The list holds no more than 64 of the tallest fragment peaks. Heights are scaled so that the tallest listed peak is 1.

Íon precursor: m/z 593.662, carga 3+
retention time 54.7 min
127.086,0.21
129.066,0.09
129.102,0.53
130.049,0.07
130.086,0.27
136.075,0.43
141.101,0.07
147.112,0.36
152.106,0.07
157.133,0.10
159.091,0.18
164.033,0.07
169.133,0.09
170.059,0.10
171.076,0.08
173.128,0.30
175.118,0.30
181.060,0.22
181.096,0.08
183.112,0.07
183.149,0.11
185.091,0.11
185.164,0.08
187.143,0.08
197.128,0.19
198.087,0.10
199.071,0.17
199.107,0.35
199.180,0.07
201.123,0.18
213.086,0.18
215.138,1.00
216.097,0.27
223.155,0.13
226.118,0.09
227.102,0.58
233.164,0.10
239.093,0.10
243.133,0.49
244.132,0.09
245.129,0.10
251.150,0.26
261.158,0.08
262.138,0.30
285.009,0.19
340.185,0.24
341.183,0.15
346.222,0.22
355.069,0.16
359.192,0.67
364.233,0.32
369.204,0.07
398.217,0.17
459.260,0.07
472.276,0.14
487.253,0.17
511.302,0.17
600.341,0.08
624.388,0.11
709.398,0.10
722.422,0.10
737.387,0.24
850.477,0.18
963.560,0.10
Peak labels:
215.138  a2
359.192  y3
129.102  y1-H2O
243.133  b2
147.112  y1
364.233  IHI internal
262.138  y2
130.086  y1-NH3
340.185  PEL internal
398.217  FIH internal
487.253  PELF internal
511.302  LFIH internal
341.183  y3-H2O
472.276  y4
722.422  y6
244.132  y2-H2O
600.341  PELFI internal
ID: LESQPELFIHIIPDK (prob. 90%)
Monoisotopic mass: 1777.9614 Da
Intensity explained: 42%
Neutral mass: 1777.964 Da

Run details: Protein digestion was performed with trypsin. Precursor fragmentation: HCD.